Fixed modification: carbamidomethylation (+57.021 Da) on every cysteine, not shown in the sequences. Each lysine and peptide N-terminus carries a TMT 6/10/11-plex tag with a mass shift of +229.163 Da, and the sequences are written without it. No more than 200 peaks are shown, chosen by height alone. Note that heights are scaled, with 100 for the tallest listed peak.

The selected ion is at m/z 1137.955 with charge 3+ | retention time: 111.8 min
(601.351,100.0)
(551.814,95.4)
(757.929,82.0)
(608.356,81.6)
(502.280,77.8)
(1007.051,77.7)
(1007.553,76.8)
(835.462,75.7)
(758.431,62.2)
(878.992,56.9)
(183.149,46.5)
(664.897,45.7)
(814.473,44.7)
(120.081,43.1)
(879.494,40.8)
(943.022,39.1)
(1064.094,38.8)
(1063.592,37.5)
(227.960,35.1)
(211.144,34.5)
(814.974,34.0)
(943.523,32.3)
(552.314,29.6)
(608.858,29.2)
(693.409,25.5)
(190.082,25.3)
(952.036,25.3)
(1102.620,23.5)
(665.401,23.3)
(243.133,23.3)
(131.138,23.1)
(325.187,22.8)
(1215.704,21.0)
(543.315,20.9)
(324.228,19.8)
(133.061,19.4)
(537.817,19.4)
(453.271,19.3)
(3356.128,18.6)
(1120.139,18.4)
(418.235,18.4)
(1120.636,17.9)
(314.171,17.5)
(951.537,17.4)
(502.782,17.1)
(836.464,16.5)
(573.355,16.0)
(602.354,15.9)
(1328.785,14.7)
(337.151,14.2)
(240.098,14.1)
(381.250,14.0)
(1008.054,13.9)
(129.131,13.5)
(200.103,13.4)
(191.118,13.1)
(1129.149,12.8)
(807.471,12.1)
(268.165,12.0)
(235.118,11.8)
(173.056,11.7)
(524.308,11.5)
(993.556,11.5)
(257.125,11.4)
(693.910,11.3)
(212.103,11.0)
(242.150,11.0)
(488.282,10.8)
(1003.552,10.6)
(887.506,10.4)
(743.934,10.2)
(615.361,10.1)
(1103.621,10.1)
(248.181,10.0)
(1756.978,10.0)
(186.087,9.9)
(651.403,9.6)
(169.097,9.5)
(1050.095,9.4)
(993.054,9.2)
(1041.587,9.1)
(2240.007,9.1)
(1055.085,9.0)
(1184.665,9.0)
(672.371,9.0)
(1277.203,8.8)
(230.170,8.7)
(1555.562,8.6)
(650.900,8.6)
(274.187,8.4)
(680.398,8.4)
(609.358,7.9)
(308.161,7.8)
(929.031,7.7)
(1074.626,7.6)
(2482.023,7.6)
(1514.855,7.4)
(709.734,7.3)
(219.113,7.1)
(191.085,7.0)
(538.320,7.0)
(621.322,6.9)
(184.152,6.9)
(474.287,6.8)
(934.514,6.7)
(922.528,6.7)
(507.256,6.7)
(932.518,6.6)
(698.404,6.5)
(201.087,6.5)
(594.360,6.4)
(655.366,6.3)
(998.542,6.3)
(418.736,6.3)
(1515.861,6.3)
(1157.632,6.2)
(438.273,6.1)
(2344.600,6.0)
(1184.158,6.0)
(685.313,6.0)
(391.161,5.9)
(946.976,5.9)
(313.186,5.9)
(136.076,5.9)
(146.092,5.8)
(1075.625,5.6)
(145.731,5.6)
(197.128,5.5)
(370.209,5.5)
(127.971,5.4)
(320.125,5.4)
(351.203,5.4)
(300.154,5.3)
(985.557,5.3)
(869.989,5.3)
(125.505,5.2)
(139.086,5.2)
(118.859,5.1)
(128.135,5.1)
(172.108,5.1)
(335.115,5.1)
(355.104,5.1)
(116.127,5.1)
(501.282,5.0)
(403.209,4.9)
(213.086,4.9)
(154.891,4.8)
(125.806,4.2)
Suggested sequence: GSGAVPHPAVLIGELEQQLLQANPILEAFGN
Chance of being right: 99%
Modified residues: only the fixed ones; Calculated mass: 3410.8401 Da; Intensity explained: 81%; Bond coverage: 21 of 30; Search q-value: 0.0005; Protein match: LP03737p1 (zip-RC, J7JVR0); Location: 206-236; Cleavage: one end was not made by the enzyme; Residues the ladder does not order: G1-A4, A22-A28
Peak identities:
- 601.351: b5
- 551.814: b10++
- 757.929: b14++
- 608.356: b11++
- 502.280: b4
- 1007.051: b18++
- 1007.553: b18++ 13C
- 835.462: b7
- 758.431: b14++ 13C
- 878.992: b16++
- 183.149: int. PI-CO
- 664.897: b12++
- 814.473: b15++
- 120.081: imm. F
- 879.494: b16++ 13C
- 943.022: b17++
- 1064.094: b19++ 13C
- 1063.592: b19++
- 211.144: int. PI
- 814.974: b15++ 13C
- 943.523: b17++ 13C
- 552.314: b10++ 13C
- 608.858: b11++ 13C
- 693.409: b13++
- 190.082: y2
- 1102.620: b10
- 665.401: b12++ 13C
- 243.133: int. EL
- 131.138: reporter ion
- 325.187: int. NPI
- 1215.704: b11
- 324.228: int. PIL
- 133.061: y1
- 453.271: int. PILE
- 1120.139: b20++
- 418.235: b7++
- 1120.636: b20++ 13C
- 314.171: int. LEA
- 836.464: b7 13C
- 573.355: a5
- 602.354: b5 13C
- 1328.785: b12
- 337.151: y3
- 381.250: int. PAVL
- 1008.054: b18++ 13C2
- 129.131: reporter ion
- 200.103: int. QA
- 191.118: int. AF-CO
- 807.471: a7
- 268.165: int. AVP
- 235.118: int. PH
- 173.056: y2-NH3
- 524.308: int. PILEA
- 257.125: int. QQ
- 693.910: b13++ 13C
- 212.103: int. NP
- 242.150: int. QL
- 1003.552: b9
- 615.361: int. PHPAVL
- 1103.621: b10 13C
- 1756.978: b16
- 186.087: int. AN
- 169.097: int. PA
- 1055.085: b19-NH3++
- 1184.665: b21++ 13C
- 230.170: whole tag
- 680.398: b6-H2O
- 609.358: b11++ 13C2
- 1074.626: a10
- 1514.855: b14
- 219.113: int. AF
- 191.085: y2 13C
- 184.152: int. PI-CO 13C
- 474.287: a4
- 934.514: b17-NH3++
- 932.518: b8
- 698.404: b6
- 201.087: int. EA
- 998.542: b18-NH3++
- 418.736: b7++ 13C
- 1515.861: b14 13C
- 438.273: int. NPIL
- 1184.158: b21++
- 391.161: y4-NH3
- 313.186: int. LQA
- 1075.625: a10 13C
- 197.128: int. VP
- 370.209: int. QQL
- 320.125: y3-NH3
- 300.154: int. IGE
- 869.989: b16-H2O++
- 128.135: reporter ion
- 172.108: int. QA-CO
- 403.209: int. PHPA

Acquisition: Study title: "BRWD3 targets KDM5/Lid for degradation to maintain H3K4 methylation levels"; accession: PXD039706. Taxon: Drosophila melanogaster. The sample: material: embryos; time: 18-24 h after egg laying; extract: anti-HA immunoprecipitation; mixed conditions: BRWD3-HA IP and Oregon-R control IP, 3 replicates each. The peptides result from digestion with trypsin. Recorded with HCD fragmentation (instrument: Orbitrap Fusion).